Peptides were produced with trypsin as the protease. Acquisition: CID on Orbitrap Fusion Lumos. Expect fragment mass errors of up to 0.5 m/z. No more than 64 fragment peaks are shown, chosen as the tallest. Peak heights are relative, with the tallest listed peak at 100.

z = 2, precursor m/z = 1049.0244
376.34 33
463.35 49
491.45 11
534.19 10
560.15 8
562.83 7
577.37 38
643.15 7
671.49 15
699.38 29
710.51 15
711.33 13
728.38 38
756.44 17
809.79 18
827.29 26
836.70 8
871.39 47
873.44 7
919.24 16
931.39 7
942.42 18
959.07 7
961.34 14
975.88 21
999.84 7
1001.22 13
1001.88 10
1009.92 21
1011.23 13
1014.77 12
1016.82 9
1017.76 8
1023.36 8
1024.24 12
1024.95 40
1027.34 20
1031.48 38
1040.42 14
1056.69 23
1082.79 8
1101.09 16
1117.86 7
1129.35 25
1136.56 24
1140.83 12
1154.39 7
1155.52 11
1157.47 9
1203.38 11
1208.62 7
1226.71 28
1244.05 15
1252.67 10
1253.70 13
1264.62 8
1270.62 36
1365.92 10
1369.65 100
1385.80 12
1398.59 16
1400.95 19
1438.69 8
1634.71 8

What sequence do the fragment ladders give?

With m/z 1049.0244 and charge 2+, the precursor has a neutral mass of 2096.034 Da.

y series, read from the C-terminus, beginning at water plus a proton (19.018):
y1 376.34: +357.32 = K(+229.16)
y2 463.35: +87.01 = S
y3 577.37: +114.02 = N
y? 728.38: +151.01 = a stretch that the mass alone does not identify
y? 827.29: +98.91 = V
y? 1155.52: +328.23 = a stretch that the mass alone does not identify
y? 1226.71: +71.19 = A
y? 1398.59: +171.88 = a gap, perhaps A + T, or D + G
From the last y ion up to MH+: 698.45 = a stretch that the mass alone does not identify

b ions in order from the N-terminus, measured from a proton (1.007):
b? 699.38: +698.37 = a stretch that the mass alone does not identify
b? 756.44: +57.06 = G
b? 871.39: +114.95 = D
b? 942.42: +71.03 = A
b? 1157.47: +215.05 = a gap, perhaps N + T, or Q + S
b? 1270.62: +113.15 = L/I
b? 1369.65: +99.03 = V
b? 1634.71: +265.06 = a gap, perhaps H + Q
Last b -> MH+ - H2O (whole peptide): 444.32 = a gap, perhaps K(+229.16) + S

From these steps alone: <698.37>GDA<215.05>LV<151.01>NSK[+229.1629]. L is written for L/I.

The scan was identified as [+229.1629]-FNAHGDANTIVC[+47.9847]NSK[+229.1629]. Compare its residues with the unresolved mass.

698.37 = [+229.1629]-FNAH (calculated 698.370)
215.05 = NT (calculated 215.091)
151.01 = C[+47.9847] (calculated 150.994)
Calculated mass 2096.036 Da; observed 2096.034 Da.

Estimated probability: 90%
Fragment ions: 1369.65: b11; 463.35: y2; 871.39: b6; 577.37: y3; 728.38: y4; 1270.62: b10; 376.34: y1; 699.38: b4; 1226.71: y9; 827.29: y5; 942.42: b7; 756.44: b5; 1398.59: y11; 671.49: y10²⁺ or a4; 1253.70: b10-NH3; 1155.52: y8; 1252.67: b10-H2O; 534.19: a3; 1157.47: b9; 1634.71: b13; 1208.62: y9-H2O